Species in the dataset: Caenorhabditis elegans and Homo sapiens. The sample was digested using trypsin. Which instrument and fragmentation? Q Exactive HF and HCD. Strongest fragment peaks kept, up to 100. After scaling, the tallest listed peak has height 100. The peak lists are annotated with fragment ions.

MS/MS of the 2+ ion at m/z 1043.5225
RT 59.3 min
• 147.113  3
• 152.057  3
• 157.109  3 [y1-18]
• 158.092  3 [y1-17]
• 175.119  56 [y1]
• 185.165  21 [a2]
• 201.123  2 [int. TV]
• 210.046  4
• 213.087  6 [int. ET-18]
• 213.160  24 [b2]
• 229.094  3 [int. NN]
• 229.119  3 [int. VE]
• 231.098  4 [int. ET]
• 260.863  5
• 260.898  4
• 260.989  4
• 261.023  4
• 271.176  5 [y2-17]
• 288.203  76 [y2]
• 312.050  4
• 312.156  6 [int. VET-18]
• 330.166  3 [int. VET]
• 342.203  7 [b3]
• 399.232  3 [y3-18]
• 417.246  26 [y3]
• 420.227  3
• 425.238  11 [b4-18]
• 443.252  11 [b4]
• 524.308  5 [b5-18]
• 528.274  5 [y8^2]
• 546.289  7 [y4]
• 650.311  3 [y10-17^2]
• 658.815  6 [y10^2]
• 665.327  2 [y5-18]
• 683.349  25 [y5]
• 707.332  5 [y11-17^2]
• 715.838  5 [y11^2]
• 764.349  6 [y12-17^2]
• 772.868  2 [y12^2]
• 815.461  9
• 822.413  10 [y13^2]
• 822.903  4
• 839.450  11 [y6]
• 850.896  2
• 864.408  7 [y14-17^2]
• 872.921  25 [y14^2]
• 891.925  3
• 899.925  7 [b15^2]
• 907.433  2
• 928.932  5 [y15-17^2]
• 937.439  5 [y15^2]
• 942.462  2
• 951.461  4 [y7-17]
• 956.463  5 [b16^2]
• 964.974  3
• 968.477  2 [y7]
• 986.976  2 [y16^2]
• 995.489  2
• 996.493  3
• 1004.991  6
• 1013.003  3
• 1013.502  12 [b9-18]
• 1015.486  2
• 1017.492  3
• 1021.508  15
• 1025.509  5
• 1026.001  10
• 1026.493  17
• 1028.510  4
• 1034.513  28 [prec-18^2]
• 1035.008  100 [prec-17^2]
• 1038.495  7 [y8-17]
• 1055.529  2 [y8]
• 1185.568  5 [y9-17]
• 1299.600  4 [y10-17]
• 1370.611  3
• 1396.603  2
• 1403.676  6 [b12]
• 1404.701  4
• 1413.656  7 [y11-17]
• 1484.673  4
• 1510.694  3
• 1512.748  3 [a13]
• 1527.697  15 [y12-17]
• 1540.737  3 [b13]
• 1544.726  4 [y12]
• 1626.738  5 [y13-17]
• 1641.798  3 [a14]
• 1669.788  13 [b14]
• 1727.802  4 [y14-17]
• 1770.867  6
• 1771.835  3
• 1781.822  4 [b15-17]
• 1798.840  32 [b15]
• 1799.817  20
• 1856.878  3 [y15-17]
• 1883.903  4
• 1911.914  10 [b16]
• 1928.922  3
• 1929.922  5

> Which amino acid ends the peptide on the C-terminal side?
The residue is arginine (R).

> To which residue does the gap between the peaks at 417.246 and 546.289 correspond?
The residue matching the gap of 129.043 is glutamate (E), residue mass 129.043.

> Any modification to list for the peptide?
No.

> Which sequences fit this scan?
1. LVETVNNNFSERHEEIR (prob. 0.99)